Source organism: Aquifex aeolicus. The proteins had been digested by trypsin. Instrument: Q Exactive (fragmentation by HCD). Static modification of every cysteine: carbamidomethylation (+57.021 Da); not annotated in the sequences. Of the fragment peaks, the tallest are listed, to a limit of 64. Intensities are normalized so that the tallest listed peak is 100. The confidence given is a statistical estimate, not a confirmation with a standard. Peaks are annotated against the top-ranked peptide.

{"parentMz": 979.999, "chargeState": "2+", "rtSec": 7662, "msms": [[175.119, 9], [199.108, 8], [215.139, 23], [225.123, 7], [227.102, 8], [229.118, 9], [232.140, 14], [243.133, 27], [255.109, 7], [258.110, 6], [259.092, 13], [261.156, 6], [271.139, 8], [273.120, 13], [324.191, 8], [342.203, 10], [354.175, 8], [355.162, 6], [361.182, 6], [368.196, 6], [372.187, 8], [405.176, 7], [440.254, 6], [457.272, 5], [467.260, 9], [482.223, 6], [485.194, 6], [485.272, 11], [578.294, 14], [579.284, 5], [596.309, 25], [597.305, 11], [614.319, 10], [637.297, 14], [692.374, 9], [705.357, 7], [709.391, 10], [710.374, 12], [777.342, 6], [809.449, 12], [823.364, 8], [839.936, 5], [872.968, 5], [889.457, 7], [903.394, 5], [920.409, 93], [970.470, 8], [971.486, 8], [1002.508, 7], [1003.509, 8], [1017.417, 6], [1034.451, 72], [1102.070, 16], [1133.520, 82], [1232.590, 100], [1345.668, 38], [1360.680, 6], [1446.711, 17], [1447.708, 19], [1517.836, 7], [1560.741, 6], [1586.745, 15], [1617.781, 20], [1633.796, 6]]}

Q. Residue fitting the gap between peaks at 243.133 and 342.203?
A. A residue mass of 99.068, that of valine (V), matches the observed gap of 99.070.

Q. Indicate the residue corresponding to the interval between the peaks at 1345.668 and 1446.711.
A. The difference is 101.043, which corresponds to threonine (T), residue mass 101.048.

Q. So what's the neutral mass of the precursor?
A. It is 1957.983 Da, since (m/z − 1.00728) × 2 gives that value.

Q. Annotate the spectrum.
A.
y1+ +R	175.119
y2+ +G	232.140
y3+ +E	361.182
y5+ +FE	637.297
y7+ +GE	823.364
y8+ +P	920.409
y9+ +N	1034.451
y10+ +V	1133.520
y11+ +V	1232.590
y12+ +I	1345.668
y13+ +T	1446.711
y14+ +N	1560.741
y15+ +G	1617.781
b2+ +EL	243.133
b3+ +V	342.203
b6+ +GNT	614.319
y8-NH3+	903.394
y9-NH3+	1017.417
b2-H2O+	225.123
b3-H2O+	324.191
b6-H2O+	596.309
b7-H2O+	709.391
b7-NH3+	710.374
b8-NH3+	809.449
a2+	215.139
precursor-NH3++	971.486
int(GNT-H2O)	255.109
int(EE)	259.092
int(VGN)	271.139
int(GNT)	273.120
int(VGNT)	372.187
y13+ 13C	1447.708

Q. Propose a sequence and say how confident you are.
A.
  ELVGNTIVVNPGEFEEGR, 0.99

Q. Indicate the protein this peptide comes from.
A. Metallophosphoesterase TT1561-like domain-containing protein (aq_1956, O67769), residues 226 to 243.

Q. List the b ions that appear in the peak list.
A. b2, b3 and b6.